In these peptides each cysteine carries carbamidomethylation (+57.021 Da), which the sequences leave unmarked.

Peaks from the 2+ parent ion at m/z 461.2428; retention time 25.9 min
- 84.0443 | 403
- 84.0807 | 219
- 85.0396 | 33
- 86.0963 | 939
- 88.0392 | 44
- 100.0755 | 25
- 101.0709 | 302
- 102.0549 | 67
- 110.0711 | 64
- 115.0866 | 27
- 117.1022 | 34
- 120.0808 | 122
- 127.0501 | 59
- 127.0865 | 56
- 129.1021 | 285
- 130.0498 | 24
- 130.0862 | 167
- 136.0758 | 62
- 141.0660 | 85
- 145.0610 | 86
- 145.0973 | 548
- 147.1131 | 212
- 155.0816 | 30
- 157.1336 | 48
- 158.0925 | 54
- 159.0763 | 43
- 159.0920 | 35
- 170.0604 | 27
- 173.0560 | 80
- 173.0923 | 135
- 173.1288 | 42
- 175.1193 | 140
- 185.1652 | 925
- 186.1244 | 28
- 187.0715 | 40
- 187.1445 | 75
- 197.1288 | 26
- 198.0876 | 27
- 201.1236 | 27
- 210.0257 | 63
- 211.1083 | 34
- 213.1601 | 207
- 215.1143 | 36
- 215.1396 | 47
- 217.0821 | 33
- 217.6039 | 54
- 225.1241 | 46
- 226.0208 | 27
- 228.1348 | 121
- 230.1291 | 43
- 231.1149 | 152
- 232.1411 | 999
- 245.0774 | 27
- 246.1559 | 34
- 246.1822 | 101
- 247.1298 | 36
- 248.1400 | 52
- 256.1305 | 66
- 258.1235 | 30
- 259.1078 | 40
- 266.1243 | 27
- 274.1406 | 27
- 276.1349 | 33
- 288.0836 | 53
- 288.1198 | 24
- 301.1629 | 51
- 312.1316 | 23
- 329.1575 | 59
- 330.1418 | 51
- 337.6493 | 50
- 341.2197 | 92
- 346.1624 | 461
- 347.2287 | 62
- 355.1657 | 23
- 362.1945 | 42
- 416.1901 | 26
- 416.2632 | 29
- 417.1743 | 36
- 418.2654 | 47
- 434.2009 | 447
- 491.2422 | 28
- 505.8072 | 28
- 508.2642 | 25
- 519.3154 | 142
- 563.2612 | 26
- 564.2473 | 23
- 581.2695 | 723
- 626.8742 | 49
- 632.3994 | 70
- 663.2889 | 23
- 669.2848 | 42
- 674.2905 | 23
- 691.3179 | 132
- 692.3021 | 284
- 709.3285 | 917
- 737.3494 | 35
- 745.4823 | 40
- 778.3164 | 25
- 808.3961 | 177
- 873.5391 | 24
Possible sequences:
1) IVQFSN(+0.98)GR (near certain, 99%)
Elemental formula: C40H64N12O13 | Calculated monoisotopic mass: 920.4716 Da | Mass error: -0.6 ppm | Matched intensity: 65% | Backbone bonds with an ion: 6 of 7 | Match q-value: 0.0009 | Protein match: Ethanolamine-phosphate cytidylyltransferase (KIW84_033847, A0A9D4XZ43) | Protein positions: 240-247 | Taxon: Pisum sativum | Observed mass: 920.471 Da
Marked peaks: 84.0443: Q-17 immonium | 86.0963: L/I immonium | 101.0709: Q immonium | 120.0808: F immonium | 145.0610: internal N(+0.98)G-28 | 158.0925: y1-17 | 173.0560: internal N(+0.98)G | 175.1193: y1 | 185.1652: a2 | 213.1601: b2 | 215.1143: y2-17 | 217.6039: y4^2 | 228.1348: internal VQ | 232.1411: y2 | 248.1400: internal QF-28 | 276.1349: internal QF | 329.1575: y3-18 | 330.1418: y3-17 | 341.2197: b3 | 346.1624: y6-18^2 | 355.1657: y6^2 | 416.1901: y4-18 | 417.1743: y4-17 | 434.2009: y4 | 563.2612: y5-18 | 564.2473: y5-17 | 581.2695: y5 | 691.3179: y6-18 | 692.3021: y6-17 | 709.3285: y6 | 808.3961: y7

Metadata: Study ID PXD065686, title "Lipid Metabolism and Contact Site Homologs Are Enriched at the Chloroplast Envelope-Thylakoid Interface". The sample derives from Lathyrus oleraceus. Conditions of this sample: material: chloroplast membrane fraction; extract: sucrose gradient membrane fraction, in-gel tryptic digest. enzyme=trypsin. The mass spectrometer was Orbitrap Eclipse.